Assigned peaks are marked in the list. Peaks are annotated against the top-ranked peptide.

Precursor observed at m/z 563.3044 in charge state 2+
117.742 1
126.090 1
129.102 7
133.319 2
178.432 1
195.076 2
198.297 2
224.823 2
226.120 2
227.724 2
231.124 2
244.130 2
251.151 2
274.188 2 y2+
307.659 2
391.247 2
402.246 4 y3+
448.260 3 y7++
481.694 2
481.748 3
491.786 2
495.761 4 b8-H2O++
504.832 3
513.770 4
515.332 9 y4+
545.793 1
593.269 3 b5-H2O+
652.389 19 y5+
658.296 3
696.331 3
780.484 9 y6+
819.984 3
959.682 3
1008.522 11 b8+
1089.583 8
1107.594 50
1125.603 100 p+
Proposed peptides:
- ETDKHLQRV, probability 0.99
Mods: none; Elemental formula: C47H80N16O16; Explained intensity: 58%; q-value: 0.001; Protein match: Protein TALPID3 (KIAA0586, Q9BVV6); Position in protein: 201-209; Residues whose order the peaks leave open: E1-T2

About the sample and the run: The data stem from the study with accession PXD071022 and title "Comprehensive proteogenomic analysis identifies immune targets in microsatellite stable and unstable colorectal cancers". This one is from Homo sapiens. Digestion enzyme: none used. The measurements were made on Orbitrap Ascend.